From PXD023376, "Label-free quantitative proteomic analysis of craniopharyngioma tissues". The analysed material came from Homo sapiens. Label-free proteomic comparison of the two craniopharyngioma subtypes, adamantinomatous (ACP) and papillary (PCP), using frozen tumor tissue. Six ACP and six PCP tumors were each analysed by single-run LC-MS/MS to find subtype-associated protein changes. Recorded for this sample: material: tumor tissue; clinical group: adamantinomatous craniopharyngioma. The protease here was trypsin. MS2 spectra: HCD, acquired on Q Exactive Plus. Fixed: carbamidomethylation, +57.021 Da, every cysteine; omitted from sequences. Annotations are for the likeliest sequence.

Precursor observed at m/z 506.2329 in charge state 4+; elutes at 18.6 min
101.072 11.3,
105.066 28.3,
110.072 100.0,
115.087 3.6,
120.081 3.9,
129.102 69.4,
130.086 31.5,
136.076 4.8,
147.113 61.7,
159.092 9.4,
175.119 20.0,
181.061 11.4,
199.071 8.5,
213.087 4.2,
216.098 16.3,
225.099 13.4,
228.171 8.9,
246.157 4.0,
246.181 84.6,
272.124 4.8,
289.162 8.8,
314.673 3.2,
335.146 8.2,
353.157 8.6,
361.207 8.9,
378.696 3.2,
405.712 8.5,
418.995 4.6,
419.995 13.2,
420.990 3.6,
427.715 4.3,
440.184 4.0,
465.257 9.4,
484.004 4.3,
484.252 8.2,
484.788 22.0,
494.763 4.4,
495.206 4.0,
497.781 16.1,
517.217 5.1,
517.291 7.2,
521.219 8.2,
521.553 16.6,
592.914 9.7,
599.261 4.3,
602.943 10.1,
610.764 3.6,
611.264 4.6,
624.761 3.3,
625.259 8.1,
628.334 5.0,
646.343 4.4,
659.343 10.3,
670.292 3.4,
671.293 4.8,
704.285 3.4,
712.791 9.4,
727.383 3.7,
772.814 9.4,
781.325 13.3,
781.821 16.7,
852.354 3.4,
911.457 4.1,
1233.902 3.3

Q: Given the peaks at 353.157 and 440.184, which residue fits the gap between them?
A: The spacing comes out at 87.027. That corresponds to serine (S), residue mass 87.032.

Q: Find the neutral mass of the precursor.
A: From (m/z − 1.00728) × 4 we get 2020.902 Da.

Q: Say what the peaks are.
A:
immonium H	110.07
y2	246.18
y1-H2O	129.10
y1	147.11
y1-NH3	130.09
b14²⁺	781.82
b14³⁺	521.55
b2	216.10
int HS	225.10
immonium Q	101.07
y16³⁺	602.94
b16³⁺	592.91
immonium W	159.09
b14-H2O²⁺	772.81
y2-H2O	228.17
y3	361.21
b3	353.16
b2-NH3	199.07
b3-H2O	335.15
y6-H2O	628.33
int GVD	272.12
y6	646.34
y8	911.46
b4	440.18
b11²⁺	624.76
y7-H2O²⁺	378.70

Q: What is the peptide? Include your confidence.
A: SQHSSSSSHWHQEGVDVK [99%]

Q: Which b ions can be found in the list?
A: b2, b3, b4, b11, b14 and b16.

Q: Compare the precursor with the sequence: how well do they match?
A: theoretical_mz=506.2320; error=+1.9 ppm.

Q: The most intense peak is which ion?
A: The m/z 110.072 peak is immonium H, meaning the immonium ion of histidine.